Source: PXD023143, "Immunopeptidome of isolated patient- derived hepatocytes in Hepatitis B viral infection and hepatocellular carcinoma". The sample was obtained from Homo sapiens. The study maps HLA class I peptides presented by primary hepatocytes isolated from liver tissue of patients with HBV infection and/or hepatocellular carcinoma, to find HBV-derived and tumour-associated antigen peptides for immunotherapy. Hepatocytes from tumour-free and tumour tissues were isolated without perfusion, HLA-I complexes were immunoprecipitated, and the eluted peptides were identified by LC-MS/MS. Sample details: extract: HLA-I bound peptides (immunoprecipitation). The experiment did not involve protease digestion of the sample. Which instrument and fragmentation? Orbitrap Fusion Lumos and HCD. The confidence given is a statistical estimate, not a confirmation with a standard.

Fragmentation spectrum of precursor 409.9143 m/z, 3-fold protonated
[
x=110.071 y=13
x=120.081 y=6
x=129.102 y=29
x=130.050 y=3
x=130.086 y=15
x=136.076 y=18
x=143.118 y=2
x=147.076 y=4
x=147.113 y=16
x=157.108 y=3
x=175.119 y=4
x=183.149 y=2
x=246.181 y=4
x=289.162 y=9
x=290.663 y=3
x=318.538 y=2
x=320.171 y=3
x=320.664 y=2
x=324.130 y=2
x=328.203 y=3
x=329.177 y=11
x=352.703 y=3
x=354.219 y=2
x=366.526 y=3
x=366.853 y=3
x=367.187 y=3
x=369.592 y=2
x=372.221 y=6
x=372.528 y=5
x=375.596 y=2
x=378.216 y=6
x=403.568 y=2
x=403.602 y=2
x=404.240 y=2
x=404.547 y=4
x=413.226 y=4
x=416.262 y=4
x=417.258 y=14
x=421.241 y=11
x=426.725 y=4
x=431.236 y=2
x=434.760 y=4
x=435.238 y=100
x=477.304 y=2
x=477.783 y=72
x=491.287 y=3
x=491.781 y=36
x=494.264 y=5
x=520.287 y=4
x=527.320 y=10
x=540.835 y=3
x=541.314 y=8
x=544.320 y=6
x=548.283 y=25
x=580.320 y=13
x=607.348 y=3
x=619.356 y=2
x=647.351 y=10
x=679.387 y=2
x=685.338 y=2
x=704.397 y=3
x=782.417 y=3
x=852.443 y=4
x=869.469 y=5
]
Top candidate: RRNGIGTNLVK
Posterior probability: 99%
Runners-up: none
Elemental formula: C51H94N20O15
Precursor error: +0.3 ppm
Backbone bonds with an ion: 5 of 10
Protein: N-alpha-acetyltransferase 30 (NAA30, Q147X3)
Residues: 294-304
Organism: Homo sapiens
Identified fragments:
ion	m/z
y1	147.113
y2	246.181
b2 2+	157.108
b7 2+	378.216
b8	869.469
b8 2+	435.238
b9 2+	491.781
b10 2+	541.314
y1-H2O	129.102
y1-NH3	130.086
b8-NH3	852.443
b8-NH3 2+	426.725
precursor-NH3 3+	404.240
Likely co-fragmented peptide: LRYDHQQRL, charge 3, m/z 410.22; its peaks: y3 416.262, y4 544.320, b4 548.283, b5 685.338